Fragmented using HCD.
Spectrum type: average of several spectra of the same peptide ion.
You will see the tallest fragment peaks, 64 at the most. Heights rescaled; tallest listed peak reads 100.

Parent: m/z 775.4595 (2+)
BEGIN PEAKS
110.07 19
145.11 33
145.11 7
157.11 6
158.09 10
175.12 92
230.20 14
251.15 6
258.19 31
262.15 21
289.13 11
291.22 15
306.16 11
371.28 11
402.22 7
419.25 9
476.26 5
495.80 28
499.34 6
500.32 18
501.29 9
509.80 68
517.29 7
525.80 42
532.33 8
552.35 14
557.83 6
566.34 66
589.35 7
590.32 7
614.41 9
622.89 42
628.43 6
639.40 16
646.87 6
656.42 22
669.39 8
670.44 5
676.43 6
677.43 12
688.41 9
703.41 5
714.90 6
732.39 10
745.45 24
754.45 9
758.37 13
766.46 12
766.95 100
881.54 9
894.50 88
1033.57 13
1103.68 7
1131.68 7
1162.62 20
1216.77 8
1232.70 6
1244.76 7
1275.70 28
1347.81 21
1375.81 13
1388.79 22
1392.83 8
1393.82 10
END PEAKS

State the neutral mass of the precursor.
The m/z less the proton mass (1.00728), all multiplied by 2, is 1548.904 Da.

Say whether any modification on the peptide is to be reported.
Yes: an iTRAQ 4-plex tag on the N-terminus.

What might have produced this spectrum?
(+144.10)-IIERPQHLLMR
Chance of being right: 99%

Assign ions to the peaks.
766.95 (precursor-NH3++) | 175.12 (y1) | 894.50 (y7) | 509.80 (b7++) | 566.34 (b8++) | 622.89 (b9++) | 525.80 (y8++) | 145.11 (whole tag) | 258.19 (b1) | 1275.70 (y10-NH3) | 656.42 (b4) | 1347.81 (a10) | 1162.62 (y9-NH3) | 110.07 (imm(H)) | 500.32 (b3) | 639.40 (b4-NH3) | 230.20 (a1) | 1033.57 (y8-NH3) | 1375.81 (b10) | 766.46 (precursor-H2O++) | 289.13 (y2-NH3) | 306.16 (y2) | 371.28 (b2) | 158.09 (y1-NH3) | 501.29 (b7-NH3++) | 688.41 (b10++) | 419.25 (y3) | 881.54 (b6) | 1216.77 (a9) | 532.33 (y4) | 669.39 (y5) | 1131.68 (b8) | 1103.68 (a8) | 402.22 (y3-NH3) | 590.32 (y9++) | 1244.76 (b9) | 517.29 (y8-NH3++) | 589.35 (internal PQHLL) | 646.87 (y10++) | 157.11 (y1-H2O) | 628.43 (a4) | 251.15 (internal HL) | 557.83 (b8-NH3++) | 476.26 (internal PQHL)

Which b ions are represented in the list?
b1, b2, b3, b4, b6, b7, b8, b9 and b10.

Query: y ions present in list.
y1, y2, y3, y4, y5, y7, y8, y9 and y10.

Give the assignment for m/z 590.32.
m/z 590.32, ion y9++, the last 9 residues (ERPQHLLMR), charge 2+.